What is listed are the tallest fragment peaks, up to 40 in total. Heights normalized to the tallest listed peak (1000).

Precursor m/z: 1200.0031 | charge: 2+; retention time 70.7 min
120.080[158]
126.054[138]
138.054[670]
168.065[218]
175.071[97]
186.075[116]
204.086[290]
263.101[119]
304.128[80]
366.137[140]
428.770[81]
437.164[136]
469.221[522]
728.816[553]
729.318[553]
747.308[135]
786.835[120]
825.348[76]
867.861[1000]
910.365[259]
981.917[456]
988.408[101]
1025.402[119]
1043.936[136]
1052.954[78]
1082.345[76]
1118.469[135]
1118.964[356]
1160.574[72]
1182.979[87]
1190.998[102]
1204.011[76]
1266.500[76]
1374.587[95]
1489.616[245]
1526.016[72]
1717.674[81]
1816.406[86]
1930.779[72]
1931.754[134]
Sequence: SSFDLDYDFQRDYYDRMY
Assignment confidence: near certain
Modified residues: none
Formula: C108H143N25O36S
Theoretical neutral mass: 2397.9848 Da
Explained intensity: 61%
Bond coverage: 9 of 17
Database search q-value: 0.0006
Protein: Heterogeneous nuclear ribonucleoproteins C1/C2 (HNRNPC, P07910)
Residues: 120-137
Taxon: Homo sapiens
Measured neutral mass: 2397.992 Da
Stretches of unproven order: F3-D4, L5-D6, Y7-D8, F9-R11, Y14-D15, M17-Y18
Matched peaks:
120.080[158] <Imm-F>
126.054[138] <none>
138.054[670] <none>
168.065[218] <none>
175.071[97] <b2>
186.075[116] <none>
204.086[290] <none>
263.101[119] <int FD>
304.128[80] <b3-H2O>
366.137[140] <none>
428.770[81] <none>
437.164[136] <b4>
469.221[522] <y3>
728.816[553] <y10 2+>
729.318[553] <y10 2+ iso1>
747.308[135] <y5>
786.835[120] <none>
825.348[76] <none>
867.861[1000] <y12 2+>
910.365[259] <y6>
981.917[456] <y14 2+>
988.408[101] <none>
1025.402[119] <y7>
1043.936[136] <b16 2+>
1052.954[78] <none>
1082.345[76] <none>
1118.469[135] <none>
1118.964[356] <none>
1160.574[72] <none>
1182.979[87] <none>
1190.998[102] <precursor-H2O 2+>
1204.011[76] <none>
1266.500[76] <none>
1374.587[95] <b11>
1489.616[245] <b12>
1526.016[72] <none>
1717.674[81] <y12-NH3>
1816.406[86] <none>
1930.779[72] <b15>
1931.754[134] <none>

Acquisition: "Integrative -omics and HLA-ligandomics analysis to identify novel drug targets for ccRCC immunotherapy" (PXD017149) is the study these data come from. The sample was taken from Homo sapiens. HLA class I (W6/32) and class II (Tü39, L243) peptide complexes immunoaffinity purified from tissue; peptides analysed by reversed-phase nanoLC-MS/MS on LTQ Orbitrap, five technical replicates per sample; Proteome Discoverer search, unspecific cleavage, 5% FDR. No digest: the peptides were measured without adding a protease. Mass spectrometer LTQ Orbitrap, fragmentation HCD.